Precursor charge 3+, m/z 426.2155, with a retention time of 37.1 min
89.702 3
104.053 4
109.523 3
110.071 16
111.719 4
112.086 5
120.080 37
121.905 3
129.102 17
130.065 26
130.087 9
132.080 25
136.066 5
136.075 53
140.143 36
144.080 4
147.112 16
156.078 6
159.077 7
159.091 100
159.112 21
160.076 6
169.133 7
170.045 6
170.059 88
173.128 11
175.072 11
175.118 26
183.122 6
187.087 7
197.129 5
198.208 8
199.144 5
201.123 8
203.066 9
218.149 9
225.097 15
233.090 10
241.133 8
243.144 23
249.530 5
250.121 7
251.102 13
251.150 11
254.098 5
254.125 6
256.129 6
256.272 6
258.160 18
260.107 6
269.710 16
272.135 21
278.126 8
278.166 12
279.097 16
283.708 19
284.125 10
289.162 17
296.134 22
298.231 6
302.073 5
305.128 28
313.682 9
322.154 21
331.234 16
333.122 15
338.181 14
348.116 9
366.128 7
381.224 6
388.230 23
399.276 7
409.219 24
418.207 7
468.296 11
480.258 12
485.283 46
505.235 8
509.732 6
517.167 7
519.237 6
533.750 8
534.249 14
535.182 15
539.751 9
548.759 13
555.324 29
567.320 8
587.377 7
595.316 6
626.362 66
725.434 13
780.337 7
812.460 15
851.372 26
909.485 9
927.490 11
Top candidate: WYDSVASHLAK
Estimated confidence: 99%
Mods: none | Calculated mass: 1275.6248 Da | Error: -0.1 ppm | Bond coverage: 9 of 10 | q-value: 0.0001 | Neutral mass: 1275.625 Da
What each peak is: 110.071 [imm(H)]; 129.102 [y1-H2O]; 130.087 [y1-NH3]; 136.075 [imm(Y)]; 147.112 [y1]; 159.091 [imm(W)]; 201.123 [y2-NH3]; 218.149 [y2]; 278.126 [internal ASH-H2O]; 278.166 [y5++]; 296.134 [internal ASH]; 313.682 [y6++]; 322.154 [a2]; 331.234 [y3]; 338.181 [internal SHL]; 366.128 [internal YDS]; 409.219 [internal ASHL]; 468.296 [y4]; 555.324 [y5]; 626.362 [y6]; 725.434 [y7]; 812.460 [y8]; 909.485 [y9-H2O]; 927.490 [y9]

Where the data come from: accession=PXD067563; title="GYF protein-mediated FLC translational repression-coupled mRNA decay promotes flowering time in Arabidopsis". Sampled organism(s): Arabidopsis thaliana. Conditions of this sample: material: seedlings; time: 1 week old; genotype: wild type; treatment: GFP-Trap pull-down; extract: GFP-Trap immunoprecipitate, on-bead digest. Cleavage enzyme: trypsin. Spectra were recorded on Orbitrap Eclipse using HCD fragmentation.